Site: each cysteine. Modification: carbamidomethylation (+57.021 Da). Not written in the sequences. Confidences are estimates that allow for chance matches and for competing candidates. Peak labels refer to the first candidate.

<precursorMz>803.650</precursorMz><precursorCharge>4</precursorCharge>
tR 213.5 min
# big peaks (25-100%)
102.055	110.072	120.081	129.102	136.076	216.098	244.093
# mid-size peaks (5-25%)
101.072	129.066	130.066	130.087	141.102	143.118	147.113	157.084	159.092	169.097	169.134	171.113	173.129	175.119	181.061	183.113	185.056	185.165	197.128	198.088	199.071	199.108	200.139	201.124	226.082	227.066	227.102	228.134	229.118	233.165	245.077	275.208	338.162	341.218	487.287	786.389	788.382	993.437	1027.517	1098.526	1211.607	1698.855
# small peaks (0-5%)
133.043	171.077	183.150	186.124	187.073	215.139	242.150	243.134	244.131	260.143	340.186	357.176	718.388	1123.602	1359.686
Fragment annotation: {"y1 +K": 147.113, "y2 +K": 275.208, "y4 +PD": 487.287, "y9": 1098.526, "b2 +NE": 244.093, "y1-H2O": 129.102, "y1-NH3": 130.087, "b2-H2O": 226.082, "b2-NH3": 227.066, "a2": 216.098, "internal PEL": 340.186, "Imm-Q": 101.072, "Imm-E": 102.055, "Imm-H": 110.072, "Imm-F": 120.081, "Imm-C(cam)": 133.043, "Imm-W": 159.092}
Possible identities:
1. NEDSQSIVWVHAFPELFLSCLNHPDKK selected as M+1 [0.60]
Measured neutral mass: 3210.571 Da (M+1 peak)

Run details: Biological source: Homo sapiens. Experimental condition: material: peripheral blood mononuclear cells; treatment: inflammatory stimulation plus dexamethasone; extract: cytoplasmic proteins. Proteins were subjected to digestion with trypsin. The technique used to fragment the peptides was HCD.